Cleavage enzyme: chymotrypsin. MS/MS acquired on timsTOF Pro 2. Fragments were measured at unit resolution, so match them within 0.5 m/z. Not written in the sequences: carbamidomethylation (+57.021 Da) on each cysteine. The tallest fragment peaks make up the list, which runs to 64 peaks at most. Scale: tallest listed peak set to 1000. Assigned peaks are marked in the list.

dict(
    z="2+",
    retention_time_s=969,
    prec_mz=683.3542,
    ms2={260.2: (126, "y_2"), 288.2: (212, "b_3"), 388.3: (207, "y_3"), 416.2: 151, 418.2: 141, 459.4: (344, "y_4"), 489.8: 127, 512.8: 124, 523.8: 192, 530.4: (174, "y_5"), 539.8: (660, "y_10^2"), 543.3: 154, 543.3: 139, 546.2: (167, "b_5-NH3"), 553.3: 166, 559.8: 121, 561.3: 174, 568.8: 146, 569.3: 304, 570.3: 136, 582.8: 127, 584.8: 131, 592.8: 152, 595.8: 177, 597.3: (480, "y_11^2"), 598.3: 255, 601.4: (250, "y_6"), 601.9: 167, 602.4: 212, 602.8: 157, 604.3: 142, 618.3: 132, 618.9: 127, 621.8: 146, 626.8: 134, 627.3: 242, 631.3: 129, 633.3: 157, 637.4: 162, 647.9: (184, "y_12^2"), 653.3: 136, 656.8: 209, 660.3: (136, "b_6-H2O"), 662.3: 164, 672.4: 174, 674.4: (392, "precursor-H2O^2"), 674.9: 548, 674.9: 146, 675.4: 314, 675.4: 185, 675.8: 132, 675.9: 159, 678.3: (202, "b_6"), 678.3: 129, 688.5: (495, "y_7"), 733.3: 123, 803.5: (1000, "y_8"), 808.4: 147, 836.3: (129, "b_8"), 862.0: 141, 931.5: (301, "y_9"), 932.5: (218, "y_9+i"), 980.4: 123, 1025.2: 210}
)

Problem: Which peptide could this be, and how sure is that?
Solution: ATDFQDSAAAKKL
How sure: confident, 99%

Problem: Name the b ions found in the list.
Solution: b3, b6 and b8.

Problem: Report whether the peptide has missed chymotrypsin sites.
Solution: 1, namely after F4.